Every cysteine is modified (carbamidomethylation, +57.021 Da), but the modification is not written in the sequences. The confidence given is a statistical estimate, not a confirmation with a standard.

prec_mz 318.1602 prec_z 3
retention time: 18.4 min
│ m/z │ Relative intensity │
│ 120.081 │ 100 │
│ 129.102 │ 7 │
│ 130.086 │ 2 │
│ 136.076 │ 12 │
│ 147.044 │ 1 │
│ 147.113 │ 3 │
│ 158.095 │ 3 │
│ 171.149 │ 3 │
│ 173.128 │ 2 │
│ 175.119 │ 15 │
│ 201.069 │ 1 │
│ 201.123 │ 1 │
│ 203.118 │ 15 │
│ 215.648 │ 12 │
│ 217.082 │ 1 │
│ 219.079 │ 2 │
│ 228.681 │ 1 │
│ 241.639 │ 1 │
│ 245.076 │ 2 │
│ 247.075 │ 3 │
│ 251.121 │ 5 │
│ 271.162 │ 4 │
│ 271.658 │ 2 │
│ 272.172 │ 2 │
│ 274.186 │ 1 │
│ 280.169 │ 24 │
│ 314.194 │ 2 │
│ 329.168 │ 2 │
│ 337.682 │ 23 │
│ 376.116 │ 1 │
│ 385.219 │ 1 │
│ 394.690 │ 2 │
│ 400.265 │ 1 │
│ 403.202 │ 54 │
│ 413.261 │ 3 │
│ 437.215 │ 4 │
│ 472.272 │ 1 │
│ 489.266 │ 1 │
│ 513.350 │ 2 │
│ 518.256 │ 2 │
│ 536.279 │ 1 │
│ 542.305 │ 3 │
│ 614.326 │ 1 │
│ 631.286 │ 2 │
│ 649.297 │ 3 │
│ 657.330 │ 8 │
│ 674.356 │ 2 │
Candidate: FMDEVRR (near certain)
Molecular formula: C40H65N13O12S | Calculated mass: 951.4596 Da | Explained intensity: 79% | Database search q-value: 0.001 | Order taken from the database: V5-R6
Explained peaks: 120.081 = immonium F | 175.119 = y1 | 215.648 = y3++ | 217.082 = int DE-CO | 219.079 = int MD-CO | 245.076 = int DE | 247.075 = int MD | 251.121 = a2 | 271.162 = y4-H2O++ | 271.658 = y4-NH3++ | 280.169 = y4++ | 314.194 = y2-NH3 | 329.168 = y5-NH3++ | 337.682 = y5++ | 376.116 = int MDE | 385.219 = int EVR | 394.690 = y6-NH3++ | 403.202 = y6++ | 413.261 = y3-NH3 | 542.305 = y4-NH3 | 657.330 = y5-NH3 | 674.356 = y5

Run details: Enzymatic digestion was performed using trypsin. For these measurements the instrument was Q Exactive HF and fragmentation was done by HCD.